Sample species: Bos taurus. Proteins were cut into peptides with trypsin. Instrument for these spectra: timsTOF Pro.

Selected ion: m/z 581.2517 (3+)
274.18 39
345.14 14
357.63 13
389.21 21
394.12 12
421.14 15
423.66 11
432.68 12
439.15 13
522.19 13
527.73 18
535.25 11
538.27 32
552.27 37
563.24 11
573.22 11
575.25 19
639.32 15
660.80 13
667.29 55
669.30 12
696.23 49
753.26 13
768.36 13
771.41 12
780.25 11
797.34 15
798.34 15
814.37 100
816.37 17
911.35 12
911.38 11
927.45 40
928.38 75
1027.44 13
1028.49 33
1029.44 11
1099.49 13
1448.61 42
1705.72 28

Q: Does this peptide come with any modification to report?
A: Yes, this peptide carries oxidation on M2.

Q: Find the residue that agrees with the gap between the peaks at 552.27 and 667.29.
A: The residue mass of aspartate (D) is 115.03, which matches the gap of 115.02.

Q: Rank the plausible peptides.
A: QM(ox)EDGHTLFDYDVR [0.99]

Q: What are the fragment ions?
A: 274.18 (y2+); 389.21 (y3+); 394.12 (int. DYD); 439.15 (int. EDGH); 535.25 (y4-NH3+); 552.27 (y4+); 575.25 (parent-H2O+++); 667.29 (y5+); 669.30 (y11++); 696.23 (b6-H2O+); 797.34 (y6-NH3+); 798.34 (y13-H2O++); 814.37 (y6+); 911.35 (b8-NH3+); 927.45 (y7+); 928.38 (b8+); 1028.49 (y8+); 1448.61 (y12-H2O+)

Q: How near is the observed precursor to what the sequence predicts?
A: Taking 581.2544 as the calculated m/z, the error equals -4.6 ppm.

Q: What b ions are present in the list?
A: b8.

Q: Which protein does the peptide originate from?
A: E3 ubiquitin-protein ligase UHRF1 (UHRF1, A7E320), residues 51 to 64.

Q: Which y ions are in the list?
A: y2, y3, y4, y5, y6, y7, y8 and y11.